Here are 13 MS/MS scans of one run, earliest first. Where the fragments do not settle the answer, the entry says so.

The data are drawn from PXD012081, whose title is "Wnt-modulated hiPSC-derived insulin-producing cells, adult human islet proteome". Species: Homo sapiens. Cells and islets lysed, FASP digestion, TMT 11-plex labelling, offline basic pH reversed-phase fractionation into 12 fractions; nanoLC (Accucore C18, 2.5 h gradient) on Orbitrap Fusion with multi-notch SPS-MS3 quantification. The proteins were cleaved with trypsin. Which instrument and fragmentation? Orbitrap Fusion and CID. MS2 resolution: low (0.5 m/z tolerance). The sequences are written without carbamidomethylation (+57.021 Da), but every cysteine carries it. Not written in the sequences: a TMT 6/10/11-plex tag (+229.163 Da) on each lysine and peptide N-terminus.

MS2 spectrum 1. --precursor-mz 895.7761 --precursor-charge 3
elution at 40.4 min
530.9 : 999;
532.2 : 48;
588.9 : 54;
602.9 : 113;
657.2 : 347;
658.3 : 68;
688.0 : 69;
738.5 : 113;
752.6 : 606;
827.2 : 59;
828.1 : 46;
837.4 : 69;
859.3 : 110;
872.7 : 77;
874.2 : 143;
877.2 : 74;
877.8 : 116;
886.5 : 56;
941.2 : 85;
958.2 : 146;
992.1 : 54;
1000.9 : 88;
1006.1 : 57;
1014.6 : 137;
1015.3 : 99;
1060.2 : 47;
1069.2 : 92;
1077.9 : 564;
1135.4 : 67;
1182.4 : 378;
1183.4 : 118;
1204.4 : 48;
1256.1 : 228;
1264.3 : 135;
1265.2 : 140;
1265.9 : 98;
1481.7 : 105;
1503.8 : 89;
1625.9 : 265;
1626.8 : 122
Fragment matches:
y_7: 657.2
y_9: 827.2
y_10: 941.2
y_13: 1182.4
y_16: 1481.7
y_21 2+: 1077.9
y_22 2+: 1135.4
b_6: 1060.2
b_8: 1204.4
b_8 2+: 602.9
b_10 2+: 688.0
b_11: 1503.8
b_11 2+: 752.6
b_13 2+: 837.4
b_14 2+: 872.7
b_16 2+: 958.2
b_17 2+: 1015.3
b_23 2+: 1256.1
b_17-H2O 2+: 1006.1
b_6 2+ or b_3: 530.9
y_21-H2O 2+ or y_12: 1069.2
y_7 isotope: 658.3
y_13 isotope: 1183.4
Peptide candidates:
* GEDGKDGSP[+15.9949]GEP[+15.9949]GANGLPGAAGER - moderate, 70%

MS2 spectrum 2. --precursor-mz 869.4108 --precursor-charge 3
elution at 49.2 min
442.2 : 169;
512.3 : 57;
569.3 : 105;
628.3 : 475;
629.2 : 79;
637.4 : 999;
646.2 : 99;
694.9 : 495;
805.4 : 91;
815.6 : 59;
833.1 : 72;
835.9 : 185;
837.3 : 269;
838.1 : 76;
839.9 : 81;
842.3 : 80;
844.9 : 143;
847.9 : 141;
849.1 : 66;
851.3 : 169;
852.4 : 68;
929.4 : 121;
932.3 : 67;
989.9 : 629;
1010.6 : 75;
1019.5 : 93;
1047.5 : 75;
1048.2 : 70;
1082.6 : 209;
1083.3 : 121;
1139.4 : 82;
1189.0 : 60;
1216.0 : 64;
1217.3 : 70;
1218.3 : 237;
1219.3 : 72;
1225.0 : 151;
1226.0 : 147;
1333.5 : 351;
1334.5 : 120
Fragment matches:
y_4: 442.2
y_6: 628.3
y_9: 929.4
y_12 2+: 637.4
y_13 2+: 694.9
y_16 2+: 837.3
y_20 2+: 1019.5
y_21 2+: 1048.2
b_3: 512.3
b_4: 569.3
b_12: 1333.5
b_15 2+: 839.9
b_17 2+: 932.3
b_18 2+: 989.9
b_20 2+: 1083.3
b_21 2+: 1139.4
y_20-H2O 2+: 1010.6
y_6 isotope: 629.2
b_12 isotope: 1334.5
Peptide candidates:
* GPQGPP[+15.9949]GPP[+15.9949]GDDGMRGEDGEIGPR - very low, 30%

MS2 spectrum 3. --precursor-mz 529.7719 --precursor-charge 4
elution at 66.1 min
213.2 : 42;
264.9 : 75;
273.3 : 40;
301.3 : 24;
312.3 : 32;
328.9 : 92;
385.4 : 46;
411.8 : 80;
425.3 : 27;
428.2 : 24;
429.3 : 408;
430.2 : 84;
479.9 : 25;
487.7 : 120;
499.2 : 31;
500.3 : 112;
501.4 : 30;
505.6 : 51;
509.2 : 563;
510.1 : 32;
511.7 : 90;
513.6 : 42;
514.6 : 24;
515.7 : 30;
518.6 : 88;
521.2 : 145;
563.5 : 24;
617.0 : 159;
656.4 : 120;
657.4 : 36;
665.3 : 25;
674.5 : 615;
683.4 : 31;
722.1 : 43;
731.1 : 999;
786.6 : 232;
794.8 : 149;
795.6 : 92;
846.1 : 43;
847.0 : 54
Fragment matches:
y_2: 312.3
y_3: 425.3
y_3 2+: 213.2
y_8 2+: 515.7
y_10 2+: 617.0
y_10 3+: 411.8
y_11 2+: 674.5
y_12 2+: 731.1
y_12 3+: 487.7
y_13 2+: 794.8
b_1: 301.3
b_2: 429.3
b_4: 656.4
b_4 2+: 328.9
a_1: 273.3
a_3: 500.3
b_2 isotope: 430.2
b_4 isotope: 657.4
Peptide candidates:
* AQVQLDSDHLEED[-18.0106]IHR - low, 50%
* AQVQLDSDHLE[-18.0106]EDIHR - very low, 10%
* AQVQLDSDHLEE[-18.0106]DIHR - very low, 10%
* AQVQLDSD[-18.0106]HLEEDIHR - very low, 10%
These differ only in where the modification sits.
Protein: Neurofilament medium polypeptide (NEFM, P07197)

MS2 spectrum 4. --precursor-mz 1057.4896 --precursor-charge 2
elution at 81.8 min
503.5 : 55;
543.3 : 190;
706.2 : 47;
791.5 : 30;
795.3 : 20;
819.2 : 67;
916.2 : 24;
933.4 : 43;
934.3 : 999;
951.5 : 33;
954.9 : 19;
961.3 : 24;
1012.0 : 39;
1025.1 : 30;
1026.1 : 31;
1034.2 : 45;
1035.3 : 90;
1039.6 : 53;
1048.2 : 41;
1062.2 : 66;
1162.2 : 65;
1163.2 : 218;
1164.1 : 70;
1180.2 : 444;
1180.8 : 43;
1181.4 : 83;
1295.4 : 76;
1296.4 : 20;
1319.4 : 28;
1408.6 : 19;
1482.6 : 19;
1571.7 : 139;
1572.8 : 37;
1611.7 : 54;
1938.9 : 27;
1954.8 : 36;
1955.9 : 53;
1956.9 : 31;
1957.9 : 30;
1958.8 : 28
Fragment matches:
y_6: 795.3
y_9: 1180.2
y_10: 1295.4
y_11: 1408.6
y_12: 1571.7
b_3: 543.3
b_4: 706.2
b_5: 819.2
b_6: 934.3
b_7: 1062.2
b_9: 1319.4
b_10: 1482.6
b_11: 1611.7
y_8-NH3: 1035.3
b_6-H2O: 916.2
a_5: 791.5
y_10 isotope: 1296.4
y_12 isotope: 1572.8
Peptide candidates:
* TD[-18.0106]DYLDQPCYETINR - very low, 35%
* TDD[-18.0106]YLDQPCYETINR - very low, 35%
* T[-18.0106]DDYLDQPCYETINR - very low, 20%
These differ only in where the modification sits.
Protein: Rab GDP dissociation inhibitor beta (GDI2, P50395)

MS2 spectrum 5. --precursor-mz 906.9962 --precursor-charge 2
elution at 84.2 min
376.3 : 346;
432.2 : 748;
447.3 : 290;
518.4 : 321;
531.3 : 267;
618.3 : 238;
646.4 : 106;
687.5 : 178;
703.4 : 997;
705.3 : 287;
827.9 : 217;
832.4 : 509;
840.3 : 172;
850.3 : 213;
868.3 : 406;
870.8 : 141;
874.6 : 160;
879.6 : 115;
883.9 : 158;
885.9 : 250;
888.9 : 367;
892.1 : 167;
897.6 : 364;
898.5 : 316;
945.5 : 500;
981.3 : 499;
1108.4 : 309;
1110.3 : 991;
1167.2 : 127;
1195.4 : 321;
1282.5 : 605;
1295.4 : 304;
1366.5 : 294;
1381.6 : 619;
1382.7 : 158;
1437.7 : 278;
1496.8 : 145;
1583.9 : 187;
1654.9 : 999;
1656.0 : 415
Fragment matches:
y_1: 376.3
y_2: 447.3
y_3: 518.4
y_4: 646.4
y_5: 703.4
y_6: 832.4
y_7: 945.5
y_8: 1108.4
y_9: 1195.4
y_10: 1282.5
y_11: 1381.6
y_12: 1496.8
b_2: 432.2
b_3: 531.3
b_4: 618.3
b_5: 705.3
b_6: 868.3
b_7: 981.3
b_8: 1110.3
b_10: 1295.4
b_11: 1366.5
b_12: 1437.7
b_5-H2O: 687.5
b_6-H2O: 850.3
a_6: 840.3
p-H2O 2+: 897.6
y_11 isotope: 1382.7
Peptide candidates:
* SDVSSYLEGQAAK - high, 90%
Calculated monoisotopic mass: 1811.9671 Da | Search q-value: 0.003 | Protein: Pro-glucagon (GCG, P01275) | Termini: one end was not made by the enzyme

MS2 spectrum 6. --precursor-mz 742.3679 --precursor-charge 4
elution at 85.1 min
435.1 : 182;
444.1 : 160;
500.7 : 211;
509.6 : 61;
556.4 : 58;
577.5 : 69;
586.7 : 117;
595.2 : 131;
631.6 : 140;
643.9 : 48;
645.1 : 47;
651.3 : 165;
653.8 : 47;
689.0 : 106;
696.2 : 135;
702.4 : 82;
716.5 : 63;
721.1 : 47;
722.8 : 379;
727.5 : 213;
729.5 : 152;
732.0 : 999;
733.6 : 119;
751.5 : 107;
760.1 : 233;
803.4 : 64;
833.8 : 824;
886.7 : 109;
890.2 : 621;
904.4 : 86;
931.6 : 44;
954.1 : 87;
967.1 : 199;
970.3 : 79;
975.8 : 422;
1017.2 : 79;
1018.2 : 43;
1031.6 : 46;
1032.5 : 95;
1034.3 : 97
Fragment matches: -
Peptide candidates: unknown

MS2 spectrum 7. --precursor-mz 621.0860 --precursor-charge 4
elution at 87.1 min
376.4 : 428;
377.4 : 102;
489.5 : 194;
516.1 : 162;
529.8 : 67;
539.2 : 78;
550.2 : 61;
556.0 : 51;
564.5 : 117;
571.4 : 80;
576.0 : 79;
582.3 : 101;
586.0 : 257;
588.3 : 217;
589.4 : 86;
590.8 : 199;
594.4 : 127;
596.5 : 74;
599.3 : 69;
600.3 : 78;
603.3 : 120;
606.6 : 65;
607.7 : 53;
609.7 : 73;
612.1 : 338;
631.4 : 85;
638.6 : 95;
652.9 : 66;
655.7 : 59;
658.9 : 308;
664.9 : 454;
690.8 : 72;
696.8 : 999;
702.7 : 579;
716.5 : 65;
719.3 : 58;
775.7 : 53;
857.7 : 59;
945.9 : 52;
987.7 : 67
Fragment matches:
y_1: 376.4
y_2: 489.5
b_3: 571.4
b_9 2+: 638.6
b_10 2+: 702.7
y_8-H2O 2+: 716.5
b_13-H2O 2+: 987.7
y_1 isotope: 377.4
Peptide candidates:
* EVLDEDTDEEKETLK selected as M+1 - very high, 99%
Calculated monoisotopic mass: 2479.3150 Da | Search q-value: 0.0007 | Protein: Rab GTPase-activating protein 1 (RABGAP1, Q9Y3P9)

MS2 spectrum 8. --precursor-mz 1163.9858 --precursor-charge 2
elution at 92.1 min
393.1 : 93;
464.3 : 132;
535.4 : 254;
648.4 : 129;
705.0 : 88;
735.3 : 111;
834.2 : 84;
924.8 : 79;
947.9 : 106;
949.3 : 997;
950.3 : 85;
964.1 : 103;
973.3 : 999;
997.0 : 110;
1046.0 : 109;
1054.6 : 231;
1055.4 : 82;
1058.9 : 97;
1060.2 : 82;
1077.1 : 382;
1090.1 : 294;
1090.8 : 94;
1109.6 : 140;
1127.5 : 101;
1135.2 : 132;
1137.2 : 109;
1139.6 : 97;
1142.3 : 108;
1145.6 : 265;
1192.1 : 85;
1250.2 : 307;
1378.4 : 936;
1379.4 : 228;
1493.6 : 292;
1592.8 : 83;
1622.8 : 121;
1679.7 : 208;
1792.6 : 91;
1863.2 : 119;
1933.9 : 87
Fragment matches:
y_6: 705.0
y_7: 834.2
y_9: 1077.1
y_10: 1192.1
y_12: 1378.4
y_16: 1792.6
b_1: 393.1
b_2: 464.3
b_3: 535.4
b_4: 648.4
b_5: 735.3
b_7: 949.3
b_10: 1250.2
b_13: 1622.8
b_14: 1679.7
b_12 or y_13: 1493.6
b_7 isotope: 950.3
y_12 isotope: 1379.4
Peptide candidates:
* YAALSVDGEDENEGEDYAE with a sodium ion in place of a proton (+21.982 Da); the site is not settled - high, 90%
Protein: Eukaryotic translation initiation factor 4B (EIF4B, P23588)

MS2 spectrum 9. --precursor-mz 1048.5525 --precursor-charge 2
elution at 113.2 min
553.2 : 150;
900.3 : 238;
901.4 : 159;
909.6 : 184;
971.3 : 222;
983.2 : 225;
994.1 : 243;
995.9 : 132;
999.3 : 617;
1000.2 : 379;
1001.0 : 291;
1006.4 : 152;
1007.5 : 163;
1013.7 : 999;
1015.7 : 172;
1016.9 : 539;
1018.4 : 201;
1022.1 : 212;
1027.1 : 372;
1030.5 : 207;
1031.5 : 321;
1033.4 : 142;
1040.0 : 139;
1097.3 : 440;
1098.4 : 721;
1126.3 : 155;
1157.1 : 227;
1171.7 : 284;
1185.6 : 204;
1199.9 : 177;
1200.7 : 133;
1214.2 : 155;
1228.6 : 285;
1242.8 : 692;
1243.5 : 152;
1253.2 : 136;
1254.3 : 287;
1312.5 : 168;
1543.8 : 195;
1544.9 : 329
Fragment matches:
y_5: 553.2
y_10: 1097.3
y_12: 1253.2
b_6: 900.3
b_7: 999.3
b_12: 1543.8
a_7: 971.3
b_6 isotope: 901.4
Peptide candidates:
* LNEQEGVPSVFNPPPSR - low, 55%

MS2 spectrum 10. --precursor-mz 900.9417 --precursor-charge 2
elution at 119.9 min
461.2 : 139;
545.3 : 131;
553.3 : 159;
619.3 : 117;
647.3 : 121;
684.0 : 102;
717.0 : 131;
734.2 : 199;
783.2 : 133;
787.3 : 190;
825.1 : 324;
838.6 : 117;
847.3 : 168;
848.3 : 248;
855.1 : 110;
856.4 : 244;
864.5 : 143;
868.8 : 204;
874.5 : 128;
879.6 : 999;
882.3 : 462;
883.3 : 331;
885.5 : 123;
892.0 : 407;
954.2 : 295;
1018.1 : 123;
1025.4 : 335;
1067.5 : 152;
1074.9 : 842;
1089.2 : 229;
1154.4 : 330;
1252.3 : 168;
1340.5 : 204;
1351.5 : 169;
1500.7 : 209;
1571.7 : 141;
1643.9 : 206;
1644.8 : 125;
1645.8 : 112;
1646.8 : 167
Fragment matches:
y_7: 783.2
y_9: 954.2
y_10: 1067.5
y_11: 1154.4
y_12: 1340.5
y_13: 1500.7
b_2: 461.2
b_3: 647.3
b_4: 734.2
b_5: 847.3
b_8: 1089.2
b_9: 1252.3
b_10: 1351.5
a_3: 619.3
p-H2O 2+: 892.0
Peptide candidates:
* ACWSLGNAYVSMGR - very high, 99%
Calculated monoisotopic mass: 1799.8650 Da | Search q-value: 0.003 | Protein: G-protein-signaling modulator 1 (GPSM1, Q86YR5)

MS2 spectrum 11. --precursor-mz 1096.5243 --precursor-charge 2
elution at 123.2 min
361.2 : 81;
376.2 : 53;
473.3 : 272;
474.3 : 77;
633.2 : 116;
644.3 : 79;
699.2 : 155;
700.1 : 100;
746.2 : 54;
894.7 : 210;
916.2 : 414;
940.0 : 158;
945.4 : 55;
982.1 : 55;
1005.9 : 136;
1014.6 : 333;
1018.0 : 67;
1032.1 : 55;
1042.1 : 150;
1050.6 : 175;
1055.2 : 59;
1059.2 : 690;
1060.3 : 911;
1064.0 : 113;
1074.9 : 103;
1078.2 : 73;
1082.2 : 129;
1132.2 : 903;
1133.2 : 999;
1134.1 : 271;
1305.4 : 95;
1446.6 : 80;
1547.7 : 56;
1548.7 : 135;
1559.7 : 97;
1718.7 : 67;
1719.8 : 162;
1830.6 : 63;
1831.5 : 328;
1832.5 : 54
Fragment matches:
y_1: 376.2
y_2: 473.3
y_3: 633.2
y_4: 746.2
y_7: 1132.2
y_11: 1547.7
y_14: 1830.6
y_14 2+: 916.2
b_1: 361.2
b_4: 644.3
b_8: 1059.2
b_13: 1718.7
y_2 isotope: 474.3
Peptide candidates:
* MPGEGWGDPCELCPK selected as M+1 - very high, 99%
Calculated monoisotopic mass: 2190.0314 Da | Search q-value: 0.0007 | Protein: Fibrillin-2 (FBN2, P35556)

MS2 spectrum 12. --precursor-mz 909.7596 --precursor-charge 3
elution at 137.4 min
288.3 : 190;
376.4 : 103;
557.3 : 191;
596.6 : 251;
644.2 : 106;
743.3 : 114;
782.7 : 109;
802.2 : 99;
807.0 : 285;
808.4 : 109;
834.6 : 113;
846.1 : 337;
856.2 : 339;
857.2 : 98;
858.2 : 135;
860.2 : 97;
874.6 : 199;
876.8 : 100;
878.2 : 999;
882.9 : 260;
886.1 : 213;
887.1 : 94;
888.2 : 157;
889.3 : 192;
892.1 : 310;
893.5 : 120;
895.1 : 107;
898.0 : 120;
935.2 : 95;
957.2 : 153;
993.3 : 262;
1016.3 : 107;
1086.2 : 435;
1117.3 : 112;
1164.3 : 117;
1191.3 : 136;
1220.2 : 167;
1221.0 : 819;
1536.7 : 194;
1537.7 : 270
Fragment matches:
y_5: 557.3
y_7: 743.3
y_8: 858.2
y_9: 957.2
y_11: 1191.3
y_11 2+: 596.6
y_15 2+: 782.7
b_4: 644.2
b_5: 807.0
b_8: 1164.3
b_12: 1536.7
b_15 2+: 935.2
b_16 2+: 993.3
b_18 2+: 1086.2
b_21 2+: 1220.2
b_13-H2O 2+: 808.4
b_14-H2O 2+: 876.8
b_6-H2O or b_14 2+: 886.1
Peptide candidates:
* D[-18.0106]GMEYPFIGEGEPHVDGEPGDLR - very low, 30%
* DGME[-18.0106]YPFIGEGEPHVDGEPGDLR - very low, 10%
These differ only in where the modification sits.

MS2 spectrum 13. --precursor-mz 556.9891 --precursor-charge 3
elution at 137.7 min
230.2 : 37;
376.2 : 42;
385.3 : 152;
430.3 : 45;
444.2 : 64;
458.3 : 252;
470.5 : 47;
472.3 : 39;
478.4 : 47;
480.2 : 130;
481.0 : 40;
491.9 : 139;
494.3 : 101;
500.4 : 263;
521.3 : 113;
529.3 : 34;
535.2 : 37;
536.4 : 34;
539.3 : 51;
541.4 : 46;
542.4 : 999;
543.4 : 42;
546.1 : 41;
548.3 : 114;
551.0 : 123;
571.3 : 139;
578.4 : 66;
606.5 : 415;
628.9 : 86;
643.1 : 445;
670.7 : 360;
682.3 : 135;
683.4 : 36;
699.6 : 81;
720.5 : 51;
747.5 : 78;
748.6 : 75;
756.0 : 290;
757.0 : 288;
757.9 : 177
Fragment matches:
y_3: 385.3
y_9 2+: 500.4
y_11 2+: 606.5
b_2: 458.3
b_3: 571.3
b_10 2+: 643.1
b_11 2+: 699.6
a_2: 430.3
y_12 2+ or b_4: 670.7
p-H2O 3+: 551.0
Peptide candidates:
* VELVPPTPAEIPR with a sodium ion in place of a proton (+21.982 Da) (unlocalised) - very low, 30%